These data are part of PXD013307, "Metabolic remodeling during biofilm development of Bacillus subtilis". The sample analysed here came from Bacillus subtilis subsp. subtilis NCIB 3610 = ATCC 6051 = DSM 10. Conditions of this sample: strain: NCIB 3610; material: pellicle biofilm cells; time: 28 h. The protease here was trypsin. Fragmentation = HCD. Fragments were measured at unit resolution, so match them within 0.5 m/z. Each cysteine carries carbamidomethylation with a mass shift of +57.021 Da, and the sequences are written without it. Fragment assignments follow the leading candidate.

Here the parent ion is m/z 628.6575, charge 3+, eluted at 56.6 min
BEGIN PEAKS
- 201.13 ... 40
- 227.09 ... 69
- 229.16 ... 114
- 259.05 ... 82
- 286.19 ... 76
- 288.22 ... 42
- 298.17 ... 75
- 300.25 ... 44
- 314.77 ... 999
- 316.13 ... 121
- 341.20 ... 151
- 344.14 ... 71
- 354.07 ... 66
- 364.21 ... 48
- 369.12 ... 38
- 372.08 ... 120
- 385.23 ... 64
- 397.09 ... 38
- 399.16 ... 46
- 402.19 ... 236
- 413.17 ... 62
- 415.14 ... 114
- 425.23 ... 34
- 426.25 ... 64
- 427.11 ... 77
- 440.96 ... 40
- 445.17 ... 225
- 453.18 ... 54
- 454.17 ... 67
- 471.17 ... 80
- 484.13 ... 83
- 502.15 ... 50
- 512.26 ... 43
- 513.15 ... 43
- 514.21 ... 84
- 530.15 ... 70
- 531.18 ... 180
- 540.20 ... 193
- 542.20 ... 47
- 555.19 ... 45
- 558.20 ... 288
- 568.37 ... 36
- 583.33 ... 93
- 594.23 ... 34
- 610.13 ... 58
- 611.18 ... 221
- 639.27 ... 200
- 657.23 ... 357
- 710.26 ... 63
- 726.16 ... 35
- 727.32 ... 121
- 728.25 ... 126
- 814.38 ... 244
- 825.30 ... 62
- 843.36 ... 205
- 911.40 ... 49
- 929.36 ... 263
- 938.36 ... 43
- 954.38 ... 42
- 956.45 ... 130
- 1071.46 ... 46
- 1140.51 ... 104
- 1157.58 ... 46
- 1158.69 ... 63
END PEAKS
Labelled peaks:
288.22,y2
298.17,b3-H2O
314.77,y5 2+
316.13,b3
364.21,y6 2+
385.23,y3-NH3
402.19,y3
413.17,b8-H2O 2+
427.11,b4-H2O
445.17,b4
512.26,y9-H2O 2+
514.21,y4-NH3
531.18,y4
540.20,b5-H2O
558.20,b5
611.18,y5-NH3
639.27,b6-H2O
657.23,b6
727.32,y6
728.25,b7
814.38,y7
825.30,b8-H2O
843.36,b8
911.40,y8-NH3
956.45,b9
1140.51,b11-NH3
1157.58,b11
Rank 1: SVEELVADLNSVPENIR
Est. probability: 90%
Could also be: none close
Precursor error: -6.9 ppm
Bonds covered: 13 of 16
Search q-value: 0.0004
From protein: Superoxide dismutase (sodA, A0A7D7Q321)
Protein positions: 53-69
Species: Bacillus subtilis
Observed mass: 1882.951 Da